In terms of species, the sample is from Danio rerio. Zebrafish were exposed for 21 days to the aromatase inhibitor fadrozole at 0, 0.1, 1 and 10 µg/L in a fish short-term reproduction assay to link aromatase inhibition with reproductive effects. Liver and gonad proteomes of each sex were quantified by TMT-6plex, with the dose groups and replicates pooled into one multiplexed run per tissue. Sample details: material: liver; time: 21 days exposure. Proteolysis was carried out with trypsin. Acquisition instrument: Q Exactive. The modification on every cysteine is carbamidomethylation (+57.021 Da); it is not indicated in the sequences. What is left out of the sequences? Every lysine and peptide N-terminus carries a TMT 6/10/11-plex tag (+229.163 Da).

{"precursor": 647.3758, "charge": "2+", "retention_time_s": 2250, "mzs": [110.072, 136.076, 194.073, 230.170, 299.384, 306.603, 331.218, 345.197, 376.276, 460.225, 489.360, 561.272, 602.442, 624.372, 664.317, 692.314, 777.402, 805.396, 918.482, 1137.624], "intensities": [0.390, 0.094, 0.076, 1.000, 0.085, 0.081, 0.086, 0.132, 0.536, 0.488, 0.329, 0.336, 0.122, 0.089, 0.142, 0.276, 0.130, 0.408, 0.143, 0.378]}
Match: DDTMLLK
How sure: 0.99
Chemical formula: C51[13C]8H102N10[15N]2O17S; Error: -3.5 ppm; Share of listed intensity explained: 76%; Cleavages seen: 6 of 6; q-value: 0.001; Precursor neutral mass: 1292.737 Da
Assigned peaks:
  230.170 cleaved tag
  345.197 b_1
  376.276 y_1
  460.225 b_2
  489.360 y_2
  561.272 b_3
  602.442 y_3
  664.317 a_4
  692.314 b_4
  777.402 a_5
  805.396 b_5
  918.482 b_6